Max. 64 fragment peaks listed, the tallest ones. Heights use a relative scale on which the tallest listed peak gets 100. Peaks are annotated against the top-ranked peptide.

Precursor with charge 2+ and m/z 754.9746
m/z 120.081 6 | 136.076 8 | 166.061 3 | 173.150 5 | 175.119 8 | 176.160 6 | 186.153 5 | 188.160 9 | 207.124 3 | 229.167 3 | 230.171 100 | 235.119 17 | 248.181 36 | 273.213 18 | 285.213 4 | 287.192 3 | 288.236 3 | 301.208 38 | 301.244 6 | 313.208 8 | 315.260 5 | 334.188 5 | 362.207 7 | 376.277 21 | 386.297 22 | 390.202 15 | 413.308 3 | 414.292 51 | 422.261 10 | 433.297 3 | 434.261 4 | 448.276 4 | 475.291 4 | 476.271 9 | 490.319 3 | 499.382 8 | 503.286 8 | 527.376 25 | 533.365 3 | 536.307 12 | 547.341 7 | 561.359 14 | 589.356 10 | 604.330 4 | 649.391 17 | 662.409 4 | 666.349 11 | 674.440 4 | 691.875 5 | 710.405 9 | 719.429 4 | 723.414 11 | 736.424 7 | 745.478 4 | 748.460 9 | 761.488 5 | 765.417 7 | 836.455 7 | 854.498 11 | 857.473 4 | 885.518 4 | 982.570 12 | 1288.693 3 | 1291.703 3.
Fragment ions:
* 376.277 = y1
* 536.307 = y2
* 649.391 = y3
* 748.460 = y4
* 885.518 = y5
* 982.570 = y6
* 301.208 = b1
* 414.292 = b2
* 527.376 = b3
* 761.488 = b5
* 273.213 = a1
* 386.297 = a2
* 499.382 = a3
* 334.188 = int PHV
* 230.171 = intact tag
Proposed peptide: [+229.1629]-ALLPHVLC[+57.0215]K[+229.1629] [0.99]
Molecular formula: C64[13C]8H123N15[15N]2O15S
Theoretical neutral mass: 1507.9314 Da
Error: +2.1 ppm
Intensity explained: 50%
Bonds covered: 8 of 8
Precursor neutral mass: 1507.935 Da

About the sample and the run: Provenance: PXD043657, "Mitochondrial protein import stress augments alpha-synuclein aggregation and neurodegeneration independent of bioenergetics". Biological source: Mus musculus. Triton X-100 insoluble spinal cord fraction, EasyPep trypsin/Lys-C digestion, TMT labelling, pooled, high-pH reversed-phase fractionation into 8 fractions, 135 min nanoLC gradient, Orbitrap Fusion Lumos, MS2 at 50k resolution. The enzyme used for digestion was trypsin. Note that the instrument was Orbitrap Fusion Lumos.